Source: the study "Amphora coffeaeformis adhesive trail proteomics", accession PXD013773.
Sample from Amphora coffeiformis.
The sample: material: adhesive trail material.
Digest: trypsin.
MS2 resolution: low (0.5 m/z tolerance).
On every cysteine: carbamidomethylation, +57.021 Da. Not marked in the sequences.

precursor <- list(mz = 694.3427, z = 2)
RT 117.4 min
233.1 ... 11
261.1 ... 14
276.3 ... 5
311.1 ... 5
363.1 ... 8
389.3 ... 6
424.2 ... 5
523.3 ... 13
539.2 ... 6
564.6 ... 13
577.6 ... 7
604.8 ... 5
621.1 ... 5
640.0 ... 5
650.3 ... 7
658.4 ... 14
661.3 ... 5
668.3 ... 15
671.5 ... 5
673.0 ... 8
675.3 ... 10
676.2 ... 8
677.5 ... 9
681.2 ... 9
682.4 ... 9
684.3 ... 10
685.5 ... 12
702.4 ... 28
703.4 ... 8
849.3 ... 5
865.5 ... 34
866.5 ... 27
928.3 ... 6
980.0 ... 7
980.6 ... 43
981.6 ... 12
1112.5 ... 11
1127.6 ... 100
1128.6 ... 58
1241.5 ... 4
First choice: FLFDYPTDLEK 99%
Mods: none
Chemical formula: C67H94N12O20
Error: +0.1 ppm
Intensity explained: 73%
Precursor neutral mass: 1386.671 Da
Order not fixed by the main ion series: P6-D8
Ions assigned: 276.3 [y2], 389.3 [y3], 702.4 [y6], 865.5 [y7], 980.6 [y8], 1127.6 [y9], 564.6 [y9++], 621.1 [y10++], 261.1 [b2], 523.3 [b4], 1112.5 [b9], 1241.5 [b10], 684.3 [y6-H2O], 668.3 [b5-H2O], 233.1 [a2], 658.4 [a5], 685.5 [parent-H2O++], 703.4 [y6 isotope], 981.6 [y8 isotope], 1128.6 [y9 isotope]